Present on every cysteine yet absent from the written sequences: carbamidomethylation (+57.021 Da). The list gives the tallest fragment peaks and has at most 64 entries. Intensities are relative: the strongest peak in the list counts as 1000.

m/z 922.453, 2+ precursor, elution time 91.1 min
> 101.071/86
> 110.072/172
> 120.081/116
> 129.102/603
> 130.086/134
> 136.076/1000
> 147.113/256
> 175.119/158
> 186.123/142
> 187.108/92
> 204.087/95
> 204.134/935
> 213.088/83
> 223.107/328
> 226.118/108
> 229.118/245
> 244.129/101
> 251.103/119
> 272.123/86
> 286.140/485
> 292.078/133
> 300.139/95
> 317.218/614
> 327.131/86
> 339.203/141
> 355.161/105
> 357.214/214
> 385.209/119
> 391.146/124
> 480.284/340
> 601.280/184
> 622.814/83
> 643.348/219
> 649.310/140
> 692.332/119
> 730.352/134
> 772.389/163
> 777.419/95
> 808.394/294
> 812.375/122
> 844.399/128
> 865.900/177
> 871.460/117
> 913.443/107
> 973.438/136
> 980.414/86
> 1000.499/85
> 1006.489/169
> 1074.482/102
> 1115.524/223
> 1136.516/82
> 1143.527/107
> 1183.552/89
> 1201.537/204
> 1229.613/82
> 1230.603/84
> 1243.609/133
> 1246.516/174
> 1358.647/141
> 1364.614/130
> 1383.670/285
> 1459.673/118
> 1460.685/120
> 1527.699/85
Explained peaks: 147.113 = y1 +K; 204.134 = y2 +G; 317.218 = y3 +L; 480.284 = y4 +Y; 871.460 = y7 +TE(+14.02)F; 1000.499 = y8 +E; 1115.524 = y9 +D; 1243.609 = y10 +K; 1358.647 = y11 +D; 1459.673 = y12 +T; 730.352 = y12++; 808.394 = y14++ +GV; 865.900 = y15++ +D; 229.118 = b2 +ID; 286.140 = b3 +G; 385.209 = b4 +V; 601.280 = b6 +TD; 844.399 = b8 +KD; 973.438 = b9 +E; 1074.482 = b10 +T; 1364.614 = b12 +E(+14.02)F; 1527.699 = b13 +Y; 129.102 = y1-H2O; 130.086 = y1-NH3; 186.123 = y2-H2O; 187.108 = y2-NH3; 812.375 = b14-NH3++; 357.214 = a4; 913.443 = p-H2O++; 244.129 = int. DK; 272.123 = int. DGV; 120.081 = imm. F; 136.076 = imm. Y; 1460.685 = y12 isotope
Proposed peptide: IDGVTDKDETE(+14.02)FYLGK - 85%
Mods: methylation on E11
Share of listed intensity explained: 67%
Bonds covered: 14 of 15
Source protein: Large ribosomal subunit protein eL33 (DPMN_140198, A0A9D4G7Q7)
Neutral mass: 1842.891 Da

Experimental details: Species sampled: Dreissena rostriformis bugensis. Sample conditions: material: digestive gland. Digestion enzyme: trypsin. Acquisition was done on Q Exactive HF-X.